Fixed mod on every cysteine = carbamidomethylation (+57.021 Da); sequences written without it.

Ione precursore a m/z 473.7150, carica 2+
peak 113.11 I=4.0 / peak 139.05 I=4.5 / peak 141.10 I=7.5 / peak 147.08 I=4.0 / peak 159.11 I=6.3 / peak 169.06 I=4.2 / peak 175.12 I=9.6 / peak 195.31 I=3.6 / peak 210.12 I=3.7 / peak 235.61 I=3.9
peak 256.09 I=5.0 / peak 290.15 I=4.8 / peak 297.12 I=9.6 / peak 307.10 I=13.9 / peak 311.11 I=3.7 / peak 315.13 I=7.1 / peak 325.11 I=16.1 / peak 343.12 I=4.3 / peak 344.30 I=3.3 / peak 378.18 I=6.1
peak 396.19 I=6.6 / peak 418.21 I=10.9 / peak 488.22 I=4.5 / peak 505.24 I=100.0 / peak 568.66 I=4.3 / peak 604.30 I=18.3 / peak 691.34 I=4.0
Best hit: [Gln->pyro-Glu]-QGSSVSQDR [99%]
Chemical formula: C36H59N13O17
Error: +0.3 ppm
Organism: Homo sapiens
Measured neutral mass: 945.415 Da
Residues whose order the peaks leave open: Q1-G2
Peak identities:
ion	m/z
b2	169.06
y1	175.12
b3	256.09
y2	290.15
a4	315.13
b4-H2O	325.11
b4	343.12
y3	418.21
y4-NH3	488.22
y4	505.24
y5	604.30
y6	691.34

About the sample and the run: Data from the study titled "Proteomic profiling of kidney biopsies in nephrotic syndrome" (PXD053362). The sample derives from Homo sapiens. Kidney biopsies from children and adults with idiopathic nephrotic syndrome, classified as minimal change disease or focal segmental glomerulosclerosis across three age groups, were laser-microdissected into glomeruli and tubulointerstitium and analysed by label-free proteomics. The aim was to find proteomic patterns related to histological pattern and age. Experimental condition: material: laser-microdissected kidney biopsy tissue (FFPE); clinical group: idiopathic nephrotic syndrome. The proteins had been digested by trypsin. How were the spectra acquired? On Orbitrap Exploris 480, using HCD.